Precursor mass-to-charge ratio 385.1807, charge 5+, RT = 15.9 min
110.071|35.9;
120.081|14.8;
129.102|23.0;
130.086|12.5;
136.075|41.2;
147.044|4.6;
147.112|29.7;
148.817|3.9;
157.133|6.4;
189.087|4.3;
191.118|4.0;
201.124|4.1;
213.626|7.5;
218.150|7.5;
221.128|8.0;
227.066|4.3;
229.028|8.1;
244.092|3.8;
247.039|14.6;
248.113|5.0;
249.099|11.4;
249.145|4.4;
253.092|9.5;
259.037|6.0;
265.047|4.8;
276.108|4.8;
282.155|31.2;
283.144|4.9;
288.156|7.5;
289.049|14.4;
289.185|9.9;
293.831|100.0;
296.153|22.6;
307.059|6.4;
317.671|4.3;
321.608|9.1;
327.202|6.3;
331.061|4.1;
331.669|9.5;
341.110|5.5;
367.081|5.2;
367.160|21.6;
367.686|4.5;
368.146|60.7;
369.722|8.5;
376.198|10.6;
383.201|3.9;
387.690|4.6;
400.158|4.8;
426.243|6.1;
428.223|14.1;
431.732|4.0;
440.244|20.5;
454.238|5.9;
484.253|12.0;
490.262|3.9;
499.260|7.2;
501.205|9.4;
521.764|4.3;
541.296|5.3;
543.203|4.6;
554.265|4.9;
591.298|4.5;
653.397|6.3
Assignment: TFHDPSQDDPREAHAAK (0.90)
PTMs: none | Calculated monoisotopic mass: 1920.8715 Da | Cleavages seen: 7 of 16 | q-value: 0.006 | Neutral mass: 1920.867 Da | Residues the ladder does not order: T1-D4, P5-D9, P10-E12
Explained peaks: y1 (147.112), y2 (218.150), y3 (289.185), y4 (426.243), y4++ (213.626), y5++ (249.145), y8++ (440.244), y8+++ (293.831), b4 (501.205), y1-H2O (129.102), y1-NH3 (130.086), y2-NH3 (201.124), y7-NH3++ (383.201), y8-NH3++ (431.732), a2 (221.128), int(FHD) (400.158), int(PREA) (454.238), int(PSQDD) (543.203), int(PREAH) (591.298), immonium H (110.071), immonium F (120.081)

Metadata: The protease used was trypsin. How were the spectra acquired? On Orbitrap Exploris 480, using HCD.